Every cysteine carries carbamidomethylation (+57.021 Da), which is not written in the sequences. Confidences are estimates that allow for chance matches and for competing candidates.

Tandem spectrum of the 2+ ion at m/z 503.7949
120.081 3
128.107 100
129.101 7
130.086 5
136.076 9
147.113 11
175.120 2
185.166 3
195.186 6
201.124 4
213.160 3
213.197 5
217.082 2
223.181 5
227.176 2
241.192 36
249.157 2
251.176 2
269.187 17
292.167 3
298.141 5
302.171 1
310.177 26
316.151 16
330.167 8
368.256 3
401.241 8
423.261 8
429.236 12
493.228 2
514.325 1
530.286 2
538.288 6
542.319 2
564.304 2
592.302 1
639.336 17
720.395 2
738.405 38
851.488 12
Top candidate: (+42.01)-ILVTDIYK (prob. 80%)
Peak annotations:
147.113 y1
310.177 y2
423.261 y3
538.288 y4
639.336 y5
738.405 y6
851.488 y7
269.187 b2
368.256 b3
130.086 y1-NH3
292.167 y2-H2O
720.395 y6-H2O
251.176 b2-H2O
128.107 a1
241.192 a2
185.166 internal-LV-CO
201.124 internal-VT
213.160 internal-LV
217.082 internal-TD
298.141 internal-VTD-H2O
316.151 internal-VTD
330.167 internal-TDI
429.236 internal-LVTD
493.228 internal-TDIY
136.076 Imm-Y

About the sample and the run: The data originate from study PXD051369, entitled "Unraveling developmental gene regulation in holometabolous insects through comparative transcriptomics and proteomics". The material is from Bombyx mori. The sample: material: whole animal; time: pupa, day 3 post-pupation; stage: pupa. Proteolytic enzyme: trypsin. MS2 spectra: HCD, acquired on Orbitrap Exploris 480.